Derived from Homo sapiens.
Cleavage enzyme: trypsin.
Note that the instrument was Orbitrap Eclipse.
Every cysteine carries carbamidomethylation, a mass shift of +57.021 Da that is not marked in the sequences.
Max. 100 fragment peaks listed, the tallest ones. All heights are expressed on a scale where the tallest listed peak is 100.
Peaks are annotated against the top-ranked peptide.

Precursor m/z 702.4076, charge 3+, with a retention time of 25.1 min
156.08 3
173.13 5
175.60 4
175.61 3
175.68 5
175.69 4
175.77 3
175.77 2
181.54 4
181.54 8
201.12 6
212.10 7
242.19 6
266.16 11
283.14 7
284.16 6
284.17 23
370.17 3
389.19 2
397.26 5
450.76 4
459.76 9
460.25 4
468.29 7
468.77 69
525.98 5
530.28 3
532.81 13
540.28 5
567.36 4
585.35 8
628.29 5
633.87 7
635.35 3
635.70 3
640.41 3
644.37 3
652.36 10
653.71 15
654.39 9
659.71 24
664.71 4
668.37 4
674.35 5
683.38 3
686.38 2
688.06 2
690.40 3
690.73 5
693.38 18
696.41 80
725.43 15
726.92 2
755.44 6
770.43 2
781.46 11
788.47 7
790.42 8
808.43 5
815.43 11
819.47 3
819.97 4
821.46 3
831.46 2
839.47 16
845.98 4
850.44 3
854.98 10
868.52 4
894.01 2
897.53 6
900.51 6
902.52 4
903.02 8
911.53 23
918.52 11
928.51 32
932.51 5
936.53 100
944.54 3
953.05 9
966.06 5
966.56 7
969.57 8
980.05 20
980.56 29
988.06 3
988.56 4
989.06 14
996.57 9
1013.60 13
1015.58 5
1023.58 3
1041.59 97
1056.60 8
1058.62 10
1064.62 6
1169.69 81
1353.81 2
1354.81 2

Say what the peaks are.
173.13 → a2
201.12 → b2
212.10 → int. PN
242.19 → int. LK
266.16 → y2-H2O
283.14 → int. PNA
284.16 → b3-H2O
284.17 → y2
370.17 → int. PNAS
397.26 → y3
459.76 → y9-H2O²⁺
460.25 → y9-NH3²⁺
468.29 → y4
468.77 → y9²⁺
530.28 → b5
532.81 → y10²⁺
540.28 → int. PNASVA
567.36 → y5
585.35 → b10²⁺
633.87 → b11²⁺
635.70 → y17³⁺
654.39 → y6
664.71 → y18³⁺
668.37 → b6-H2O
686.38 → b6
696.41 → parent-H2O³⁺
725.43 → y7
788.47 → y14²⁺
815.43 → b7
819.47 → b15²⁺
819.97 → b15²⁺ isotope
821.46 → y8-H2O
839.47 → y8
845.98 → y15²⁺
854.98 → b16²⁺
894.01 → y16-NH3²⁺
900.51 → a8
902.52 → y16²⁺
903.02 → y16²⁺ isotope
911.53 → b17²⁺
918.52 → y9-H2O
928.51 → b8
936.53 → y9
944.54 → y17-NH3²⁺
953.05 → y17²⁺
980.05 → b18²⁺
980.56 → b18²⁺ isotope
988.06 → y18-NH3²⁺
988.56 → y18-NH3²⁺ isotope
996.57 → y18²⁺
1013.60 → a9
1023.58 → b9-H2O
1041.59 → b9
1064.62 → y10
1169.69 → b10

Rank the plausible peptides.
LSTIDRELLKPNASVALHK, probability 99%